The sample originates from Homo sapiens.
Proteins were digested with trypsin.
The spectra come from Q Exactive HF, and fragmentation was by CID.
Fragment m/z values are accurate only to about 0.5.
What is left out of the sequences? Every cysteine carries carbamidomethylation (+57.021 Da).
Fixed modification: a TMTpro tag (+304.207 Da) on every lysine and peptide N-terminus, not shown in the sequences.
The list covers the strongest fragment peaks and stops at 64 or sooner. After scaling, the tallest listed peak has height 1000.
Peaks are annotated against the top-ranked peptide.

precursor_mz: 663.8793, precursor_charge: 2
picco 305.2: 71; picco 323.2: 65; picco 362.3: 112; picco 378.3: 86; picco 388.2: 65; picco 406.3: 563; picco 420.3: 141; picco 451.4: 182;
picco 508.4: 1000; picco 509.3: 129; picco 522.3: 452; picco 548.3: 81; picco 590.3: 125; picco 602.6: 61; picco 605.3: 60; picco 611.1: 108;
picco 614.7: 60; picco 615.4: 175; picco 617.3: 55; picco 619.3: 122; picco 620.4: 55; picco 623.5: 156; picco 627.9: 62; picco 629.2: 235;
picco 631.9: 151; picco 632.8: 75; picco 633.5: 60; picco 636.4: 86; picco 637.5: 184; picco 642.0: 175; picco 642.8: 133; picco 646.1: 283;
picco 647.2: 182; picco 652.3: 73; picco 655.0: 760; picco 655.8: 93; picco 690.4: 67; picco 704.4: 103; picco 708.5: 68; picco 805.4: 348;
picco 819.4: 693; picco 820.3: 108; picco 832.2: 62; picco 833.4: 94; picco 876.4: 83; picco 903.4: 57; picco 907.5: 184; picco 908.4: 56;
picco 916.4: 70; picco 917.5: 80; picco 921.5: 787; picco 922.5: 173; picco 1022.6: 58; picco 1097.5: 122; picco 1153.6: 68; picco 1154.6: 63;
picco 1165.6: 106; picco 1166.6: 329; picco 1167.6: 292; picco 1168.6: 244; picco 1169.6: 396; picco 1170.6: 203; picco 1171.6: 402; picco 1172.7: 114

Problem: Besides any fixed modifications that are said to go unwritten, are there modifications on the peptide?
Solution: Modifications to report: none.

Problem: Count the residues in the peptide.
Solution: Its length is 7 residues.

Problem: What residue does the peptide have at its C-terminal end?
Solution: K, lysine.

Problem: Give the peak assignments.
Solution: 378.3: a1; 406.3: b1; 451.4: y1; 508.4: y2; 509.3: y2 isotope; 590.3: b3; 605.3: y3-H2O; 623.5: y3; 655.0: prec-H2O++; 704.4: b4; 819.4: b5; 820.3: b5 isotope; 876.4: b6; 903.4: y6-H2O; 921.5: y6; 922.5: y6 isotope

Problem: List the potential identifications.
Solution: TPSNDGK (prob. 95%)

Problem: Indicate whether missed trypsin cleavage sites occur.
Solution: There are none.